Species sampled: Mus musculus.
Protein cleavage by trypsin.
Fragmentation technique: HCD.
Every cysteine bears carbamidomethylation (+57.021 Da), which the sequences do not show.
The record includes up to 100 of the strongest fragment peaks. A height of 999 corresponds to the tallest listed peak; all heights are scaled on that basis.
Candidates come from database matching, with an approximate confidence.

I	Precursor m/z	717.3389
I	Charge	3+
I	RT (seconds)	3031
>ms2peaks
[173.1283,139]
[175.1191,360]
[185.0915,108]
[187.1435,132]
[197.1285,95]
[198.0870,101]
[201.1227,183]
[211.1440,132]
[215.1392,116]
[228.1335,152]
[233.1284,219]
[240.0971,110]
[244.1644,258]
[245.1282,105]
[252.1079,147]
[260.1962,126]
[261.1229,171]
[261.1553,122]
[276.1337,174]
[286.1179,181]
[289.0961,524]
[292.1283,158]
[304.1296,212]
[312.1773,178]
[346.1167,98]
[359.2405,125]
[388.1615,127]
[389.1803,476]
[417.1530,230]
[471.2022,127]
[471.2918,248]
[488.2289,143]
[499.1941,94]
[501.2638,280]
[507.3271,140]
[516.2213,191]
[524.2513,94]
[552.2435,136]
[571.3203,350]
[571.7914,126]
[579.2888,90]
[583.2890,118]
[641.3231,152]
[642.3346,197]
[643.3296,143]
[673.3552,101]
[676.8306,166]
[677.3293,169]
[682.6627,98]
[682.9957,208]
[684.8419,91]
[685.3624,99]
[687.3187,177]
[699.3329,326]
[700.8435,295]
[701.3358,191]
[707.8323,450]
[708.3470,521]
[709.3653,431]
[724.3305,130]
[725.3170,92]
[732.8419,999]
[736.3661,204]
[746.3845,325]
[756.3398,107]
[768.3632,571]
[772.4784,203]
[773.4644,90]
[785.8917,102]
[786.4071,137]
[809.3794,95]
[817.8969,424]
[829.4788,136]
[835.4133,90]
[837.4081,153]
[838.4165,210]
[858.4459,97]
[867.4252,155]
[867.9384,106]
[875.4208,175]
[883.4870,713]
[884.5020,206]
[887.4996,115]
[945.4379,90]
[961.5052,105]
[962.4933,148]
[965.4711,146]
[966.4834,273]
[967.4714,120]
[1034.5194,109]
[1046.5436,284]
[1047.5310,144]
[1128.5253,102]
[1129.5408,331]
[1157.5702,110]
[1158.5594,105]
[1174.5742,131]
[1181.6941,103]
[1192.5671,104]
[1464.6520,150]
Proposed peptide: AGCQVVAPSDMM[Oxidation]DGRVEAIK (90%) / AGCQVVAPSDM[Oxidation]MDGRVEAIK (10%)
The peaks do not settle the modification site.
Elemental formula: C87H148N26O31S3 | Theoretical neutral mass: 2148.9966 Da | Bonds covered: 9 of 19 | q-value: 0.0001 | From protein: Delta-aminolevulinic acid dehydratase (Alad, P10518) | Position in protein: 160-179 | Taxon: Mus musculus | Measured neutral mass: 2148.995 Da
Peak identities under the best match: {"260.1962": "y(2)", "887.4996": "y(8)", "1034.5194": "y(9)", "583.2890": "y(10)^2", "732.8419": "y(13)^2", "768.3632": "y(14)^2", "817.8969": "y(15)^2", "867.4252": "y(16)^2", "289.0961": "b(3)", "417.1530": "b(4)", "516.2213": "b(5)", "700.8435": "y(13)-CH4SO^2", "724.3305": "y(13)-NH3^2", "736.3661": "y(14)-CH4SO^2", "785.8917": "y(15)-CH4SO^2", "809.3794": "y(15)-NH3^2", "499.1941": "b(5)-NH3", "488.2289": "a(5)", "346.1167": "GCQ internal", "388.1615": "CQV internal"}